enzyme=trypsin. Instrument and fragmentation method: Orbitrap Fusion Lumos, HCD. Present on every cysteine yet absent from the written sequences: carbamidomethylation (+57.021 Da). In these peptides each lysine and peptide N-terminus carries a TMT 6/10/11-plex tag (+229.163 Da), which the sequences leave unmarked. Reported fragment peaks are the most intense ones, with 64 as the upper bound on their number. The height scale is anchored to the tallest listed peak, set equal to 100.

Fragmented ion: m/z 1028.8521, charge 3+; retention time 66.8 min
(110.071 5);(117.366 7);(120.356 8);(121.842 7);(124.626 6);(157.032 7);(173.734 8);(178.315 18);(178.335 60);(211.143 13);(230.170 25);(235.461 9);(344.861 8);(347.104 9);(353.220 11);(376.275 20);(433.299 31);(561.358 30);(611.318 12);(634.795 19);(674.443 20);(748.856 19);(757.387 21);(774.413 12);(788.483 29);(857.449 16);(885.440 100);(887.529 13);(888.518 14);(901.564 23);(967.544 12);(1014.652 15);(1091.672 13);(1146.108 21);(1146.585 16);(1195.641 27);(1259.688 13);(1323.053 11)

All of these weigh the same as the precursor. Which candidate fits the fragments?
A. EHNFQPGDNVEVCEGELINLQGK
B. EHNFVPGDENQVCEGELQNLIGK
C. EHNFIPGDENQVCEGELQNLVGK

A; EHNFQPGDNVEVCEGELINLQGK.

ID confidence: near certain
Peaks accounted for: 110.071 is imm H | 230.170 is cleaved tag | 347.104 is int. CEG | 376.275 is y1 | 433.299 is y2 | 561.358 is y3 | 634.795 is b9++ | 674.443 is y4 | 748.856 is b11++ | 757.387 is b4 | 788.483 is y5 | 857.449 is a5 | 885.440 is b5 | 901.564 is y6 | 1014.652 is y7